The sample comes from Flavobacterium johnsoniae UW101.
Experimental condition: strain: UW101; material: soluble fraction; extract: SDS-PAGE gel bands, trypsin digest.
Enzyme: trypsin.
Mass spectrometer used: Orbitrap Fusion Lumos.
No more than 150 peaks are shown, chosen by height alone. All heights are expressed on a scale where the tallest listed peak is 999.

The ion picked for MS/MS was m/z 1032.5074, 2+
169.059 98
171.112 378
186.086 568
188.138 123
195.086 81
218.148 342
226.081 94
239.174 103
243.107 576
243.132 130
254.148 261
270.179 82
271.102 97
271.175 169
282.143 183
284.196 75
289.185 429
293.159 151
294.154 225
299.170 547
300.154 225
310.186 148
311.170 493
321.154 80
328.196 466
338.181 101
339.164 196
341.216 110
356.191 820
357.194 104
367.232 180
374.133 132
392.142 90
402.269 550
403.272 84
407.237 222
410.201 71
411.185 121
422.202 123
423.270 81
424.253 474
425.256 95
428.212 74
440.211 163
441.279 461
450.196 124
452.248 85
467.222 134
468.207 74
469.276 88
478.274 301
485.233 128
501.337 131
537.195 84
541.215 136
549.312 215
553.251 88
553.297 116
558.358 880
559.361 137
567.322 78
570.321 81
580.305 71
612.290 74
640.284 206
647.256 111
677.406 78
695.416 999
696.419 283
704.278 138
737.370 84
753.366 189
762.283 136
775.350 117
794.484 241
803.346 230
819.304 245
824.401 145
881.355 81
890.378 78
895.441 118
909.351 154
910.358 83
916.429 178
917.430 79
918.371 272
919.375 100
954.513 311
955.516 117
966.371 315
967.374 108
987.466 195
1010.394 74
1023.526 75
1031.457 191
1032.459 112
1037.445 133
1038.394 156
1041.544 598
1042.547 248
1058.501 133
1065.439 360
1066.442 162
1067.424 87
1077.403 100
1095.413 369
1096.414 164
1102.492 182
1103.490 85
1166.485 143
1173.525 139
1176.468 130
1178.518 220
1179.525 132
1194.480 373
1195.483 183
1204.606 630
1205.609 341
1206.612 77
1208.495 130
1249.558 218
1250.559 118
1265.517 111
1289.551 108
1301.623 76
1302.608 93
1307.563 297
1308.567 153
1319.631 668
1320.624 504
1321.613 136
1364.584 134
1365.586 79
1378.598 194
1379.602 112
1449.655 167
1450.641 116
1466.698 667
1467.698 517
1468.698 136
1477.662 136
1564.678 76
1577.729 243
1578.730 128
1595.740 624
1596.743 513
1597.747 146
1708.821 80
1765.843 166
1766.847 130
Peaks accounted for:
171.11	b2
186.09	internal-GQ
195.09	internal-HG
218.15	y2
243.11	internal-GQG
243.13	internal-IE
270.18	internal-GVL
271.18	a3
282.14	b3-NH3
284.20	internal-VLA
289.19	y3
294.15	internal-VHG
299.17	b3
300.15	internal-GIE
328.20	a4
338.18	b4-H2O
339.16	b4-NH3
341.22	internal-GVLA
356.19	b4
357.19	b4 M+1
374.13	internal-EFD-H2O
392.14	internal-EFD
402.27	y4
403.27	y4 M+1
407.24	internal-HGVL
428.21	internal-QGIE
441.28	a5
452.25	b5-NH3
469.28	b5
501.34	y5
558.36	y6
559.36	y6 M+1
580.31	b6-H2O
695.42	y7
696.42	y7 M+1
794.48	y8
954.51	y9
955.52	y9 M+1
1023.53	y10-H2O
1041.54	y10
1042.55	y10 M+1
1204.61	y11
1205.61	y11 M+1
1206.61	y11 M+2
1301.62	y12-H2O
1302.61	y12-NH3
1319.63	y12
1320.62	y12 M+1
1466.70	y13
1467.70	y13 M+1
1468.70	y13 M+2
1577.73	y14-H2O
1578.73	y14-H2O M+1
1595.74	y14
1596.74	y14 M+1
1597.75	y14 M+2
1708.82	y15
1765.84	y16
1766.85	y16 M+1
Top hit: IGQGIEFDYSC[Carbamidomethyl]VHGVLAAK
Confidence: 99%
PTMs: carbamidomethylation on C11
Formula: C92H142N24O28S
Bond coverage: 16 of 18
Source protein: Carbamoyl-phosphate synthase, large subunit (carB, A5FNT7)
Location: 581-599
Organism: Flavobacterium johnsoniae
Observed mass: 2063.000 Da
Order not fixed by the main ion series: I1-G2, A18-K19